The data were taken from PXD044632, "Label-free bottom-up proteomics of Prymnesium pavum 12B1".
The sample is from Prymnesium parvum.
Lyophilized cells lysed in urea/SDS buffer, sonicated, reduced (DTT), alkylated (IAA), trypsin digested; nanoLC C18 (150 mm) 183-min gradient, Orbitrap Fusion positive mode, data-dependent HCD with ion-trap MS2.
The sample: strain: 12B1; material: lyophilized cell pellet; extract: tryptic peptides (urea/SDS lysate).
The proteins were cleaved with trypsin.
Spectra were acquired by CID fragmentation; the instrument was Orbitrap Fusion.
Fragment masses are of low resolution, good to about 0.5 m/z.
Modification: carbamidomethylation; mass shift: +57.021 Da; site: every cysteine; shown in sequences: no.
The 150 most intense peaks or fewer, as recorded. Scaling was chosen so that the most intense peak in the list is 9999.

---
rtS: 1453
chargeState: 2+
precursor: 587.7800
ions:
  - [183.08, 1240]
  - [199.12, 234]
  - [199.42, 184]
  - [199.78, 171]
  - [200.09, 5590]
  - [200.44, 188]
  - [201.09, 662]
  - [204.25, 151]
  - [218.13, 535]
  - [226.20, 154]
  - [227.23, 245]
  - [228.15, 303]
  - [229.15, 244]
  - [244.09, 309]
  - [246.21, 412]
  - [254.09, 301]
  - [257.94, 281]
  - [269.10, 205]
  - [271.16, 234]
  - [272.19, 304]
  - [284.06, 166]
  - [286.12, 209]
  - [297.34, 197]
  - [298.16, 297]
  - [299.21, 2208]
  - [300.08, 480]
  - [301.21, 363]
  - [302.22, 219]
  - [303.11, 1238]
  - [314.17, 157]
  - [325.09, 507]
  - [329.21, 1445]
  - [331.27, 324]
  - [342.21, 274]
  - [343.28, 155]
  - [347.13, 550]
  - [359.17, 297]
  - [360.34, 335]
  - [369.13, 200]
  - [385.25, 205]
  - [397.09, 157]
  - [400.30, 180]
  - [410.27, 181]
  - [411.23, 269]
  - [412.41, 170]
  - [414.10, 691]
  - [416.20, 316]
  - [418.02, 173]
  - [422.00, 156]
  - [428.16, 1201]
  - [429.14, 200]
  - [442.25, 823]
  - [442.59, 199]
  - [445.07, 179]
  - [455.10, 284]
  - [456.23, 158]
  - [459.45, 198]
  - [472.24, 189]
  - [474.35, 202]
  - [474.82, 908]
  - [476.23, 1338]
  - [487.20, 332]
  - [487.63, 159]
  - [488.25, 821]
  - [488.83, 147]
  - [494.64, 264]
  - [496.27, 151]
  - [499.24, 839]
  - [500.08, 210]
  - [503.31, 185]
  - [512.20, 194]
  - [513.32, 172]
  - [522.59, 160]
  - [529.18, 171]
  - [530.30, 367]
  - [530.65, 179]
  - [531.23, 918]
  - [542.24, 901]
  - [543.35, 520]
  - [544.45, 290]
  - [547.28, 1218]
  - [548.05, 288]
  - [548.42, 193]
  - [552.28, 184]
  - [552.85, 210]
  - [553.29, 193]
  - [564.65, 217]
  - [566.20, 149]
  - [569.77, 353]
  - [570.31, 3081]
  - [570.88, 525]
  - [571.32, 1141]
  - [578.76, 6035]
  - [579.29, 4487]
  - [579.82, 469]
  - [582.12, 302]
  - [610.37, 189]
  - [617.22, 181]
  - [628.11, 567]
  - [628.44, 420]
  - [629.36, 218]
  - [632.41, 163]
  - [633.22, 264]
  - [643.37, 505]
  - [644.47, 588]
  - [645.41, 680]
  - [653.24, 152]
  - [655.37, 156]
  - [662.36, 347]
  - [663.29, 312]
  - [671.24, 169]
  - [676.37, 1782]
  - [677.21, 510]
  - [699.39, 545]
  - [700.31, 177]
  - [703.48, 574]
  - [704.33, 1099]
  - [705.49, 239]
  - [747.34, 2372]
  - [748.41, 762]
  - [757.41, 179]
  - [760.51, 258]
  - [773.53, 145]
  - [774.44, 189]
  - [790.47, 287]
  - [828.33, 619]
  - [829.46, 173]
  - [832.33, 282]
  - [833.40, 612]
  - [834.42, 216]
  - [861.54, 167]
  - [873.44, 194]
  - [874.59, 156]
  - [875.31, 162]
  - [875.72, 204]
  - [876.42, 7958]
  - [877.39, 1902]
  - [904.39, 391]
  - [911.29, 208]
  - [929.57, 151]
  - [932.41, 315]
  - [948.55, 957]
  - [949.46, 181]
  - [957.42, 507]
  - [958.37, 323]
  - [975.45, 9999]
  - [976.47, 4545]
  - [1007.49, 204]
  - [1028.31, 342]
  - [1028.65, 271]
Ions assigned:
mz,ion
183.08,b2-17
200.09,b2
218.13,y2
271.16,a3
299.21,b3
329.21,y3-18
347.13,y3
411.23,b4-17
428.16,b4
429.14,b4 M+1
476.23,y4
488.25,y9(2+)
499.24,b5
500.08,b5 M+1
547.28,y5
578.76,prec-18(2+)
676.37,y6
677.21,y6 M+1
699.39,b7
700.31,b7 M+1
747.34,y7
748.41,y7 M+1
828.33,b8
829.46,b8 M+1
876.42,y8
877.39,y8 M+1
975.45,y9
976.47,y9 M+1
ID: AQVEAEAEEAK, 99%
Explained intensity: 55%
Cleavages seen: 8 of 10
Species: Prymnesium parvum
Precursor neutral mass: 1173.545 Da
Order taken from the database: A1-Q2, A10-K11